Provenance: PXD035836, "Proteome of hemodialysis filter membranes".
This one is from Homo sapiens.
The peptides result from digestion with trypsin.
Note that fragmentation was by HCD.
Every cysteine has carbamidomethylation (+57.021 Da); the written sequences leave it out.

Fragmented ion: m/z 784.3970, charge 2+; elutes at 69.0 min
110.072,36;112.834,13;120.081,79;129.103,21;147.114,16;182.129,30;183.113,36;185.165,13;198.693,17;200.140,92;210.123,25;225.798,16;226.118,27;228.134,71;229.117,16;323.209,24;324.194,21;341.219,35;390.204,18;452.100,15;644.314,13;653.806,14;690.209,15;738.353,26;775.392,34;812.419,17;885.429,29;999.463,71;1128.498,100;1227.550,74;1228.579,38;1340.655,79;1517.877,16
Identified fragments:
- 390.204: y3
- 738.353: y6
- 885.429: y7
- 999.463: y8
- 1128.498: y9
- 1340.655: y11
- 228.134: b2
- 341.219: b3
- 210.123: b2-18
- 323.209: b3-18
- 324.194: b3-17
- 812.419: b7-18
- 200.140: a2
- 775.392: precursor-18^2
- 229.117: internal VE
- 120.081: imm. F
First choice: QVLVENFSNFTNR, probability 0.99
Formula: C69H106N20O22; Precursor error: +0.2 ppm; Matched intensity: 64%; Bonds covered: 7 of 12; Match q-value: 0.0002; Protein: Thromboxane-A synthase (TBXAS1, P24557); Protein's organism: Homo sapiens; Measured neutral mass: 1566.779 Da; Order not shown by the fragments: Q1-V2, S8-F10, T11-R13